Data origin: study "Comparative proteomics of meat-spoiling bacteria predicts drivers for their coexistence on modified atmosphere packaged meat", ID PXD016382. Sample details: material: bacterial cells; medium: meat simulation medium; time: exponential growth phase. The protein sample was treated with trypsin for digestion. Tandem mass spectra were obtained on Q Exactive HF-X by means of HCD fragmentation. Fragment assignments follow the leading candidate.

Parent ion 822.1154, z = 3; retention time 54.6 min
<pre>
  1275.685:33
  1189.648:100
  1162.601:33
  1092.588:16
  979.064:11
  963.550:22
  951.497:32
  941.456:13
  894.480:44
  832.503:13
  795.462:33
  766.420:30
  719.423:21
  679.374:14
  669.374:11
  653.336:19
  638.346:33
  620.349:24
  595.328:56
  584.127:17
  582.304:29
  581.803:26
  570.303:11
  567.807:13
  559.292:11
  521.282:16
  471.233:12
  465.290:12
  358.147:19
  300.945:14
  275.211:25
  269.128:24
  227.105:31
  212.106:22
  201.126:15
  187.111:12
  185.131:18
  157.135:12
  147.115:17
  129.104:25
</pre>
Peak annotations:
mz,ion
147.12,y1
275.21,y2
521.28,y4
620.35,y5
719.42,y6
832.50,y7
963.55,y8
1092.59,y9
1189.65,y10
595.33,y10++
185.13,b2
653.34,b6
766.42,b7
894.48,b8
951.50,b9
1162.60,b11
581.80,b11++
1275.69,b12
638.35,b12++
129.10,y1-H2O
187.11,y3-NH3++
157.14,a2
212.11,int PN
227.11,int PE
269.13,int GPN
358.15,int PEM
471.23,int LPEM
570.30,int PEMLV
669.37,int PEMLVV
582.30,b11++ iso1
Likeliest peptide: IATTHEIQGPNLPEMLVVMDKK
Est. probability: 99%
Theoretical neutral mass: 2463.2866 Da
Error: +15.3 ppm
Bonds covered: 15 of 21
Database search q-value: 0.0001
Observed mass: 2463.324 Da
Residues the ladder does not order: I1-A2, T3-E6, P10-N11, M19-D20